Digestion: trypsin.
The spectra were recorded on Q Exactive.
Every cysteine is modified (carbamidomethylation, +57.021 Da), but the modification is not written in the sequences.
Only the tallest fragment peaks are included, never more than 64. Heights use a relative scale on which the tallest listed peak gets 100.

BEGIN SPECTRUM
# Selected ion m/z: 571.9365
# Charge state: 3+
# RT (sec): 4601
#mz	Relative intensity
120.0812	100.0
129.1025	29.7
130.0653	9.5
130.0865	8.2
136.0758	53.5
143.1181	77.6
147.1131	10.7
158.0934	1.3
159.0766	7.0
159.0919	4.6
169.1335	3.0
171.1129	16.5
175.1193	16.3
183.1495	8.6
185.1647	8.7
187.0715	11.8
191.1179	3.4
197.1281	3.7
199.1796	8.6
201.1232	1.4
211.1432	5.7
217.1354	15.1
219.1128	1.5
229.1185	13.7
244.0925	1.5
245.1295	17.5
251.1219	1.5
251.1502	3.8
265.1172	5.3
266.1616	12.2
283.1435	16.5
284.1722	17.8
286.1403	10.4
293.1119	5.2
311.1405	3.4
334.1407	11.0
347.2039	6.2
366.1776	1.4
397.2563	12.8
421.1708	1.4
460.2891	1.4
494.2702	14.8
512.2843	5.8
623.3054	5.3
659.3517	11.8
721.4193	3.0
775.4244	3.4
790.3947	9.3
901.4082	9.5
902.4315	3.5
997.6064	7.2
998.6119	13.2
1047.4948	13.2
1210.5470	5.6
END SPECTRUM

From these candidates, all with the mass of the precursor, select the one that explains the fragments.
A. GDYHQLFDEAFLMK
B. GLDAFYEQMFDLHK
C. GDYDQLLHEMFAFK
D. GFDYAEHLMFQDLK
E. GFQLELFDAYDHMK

Candidate B. b and y ion matches: 1 for A, 9 for B, 2 for C, 1 for D and 1 for E.

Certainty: 99%
What each peak is: {"120.0812": "imm F", "143.1181": "a2", "136.0758": "imm Y", "129.1025": "y1-H2O", "284.1722": "y2", "171.1129": "b2", "283.1435": "int FY-CO", "494.2702": "y4-H2O", "229.1185": "int LD", "1047.4948": "y8", "397.2563": "y3", "266.1616": "y2-H2O", "187.0715": "int DA", "659.3517": "y5", "334.1407": "int DAF", "147.1131": "y1", "286.1403": "b3", "790.3947": "y6", "130.0865": "y1-NH3", "159.0766": "int DA-CO", "512.2843": "y4", "265.1172": "int YE-CO", "293.1119": "int YE", "251.1502": "int LH", "311.1405": "int FY", "191.1179": "int AF-CO", "219.1128": "int AF", "201.1232": "int LD-CO", "421.1708": "int YEQ", "366.1776": "int DLH"}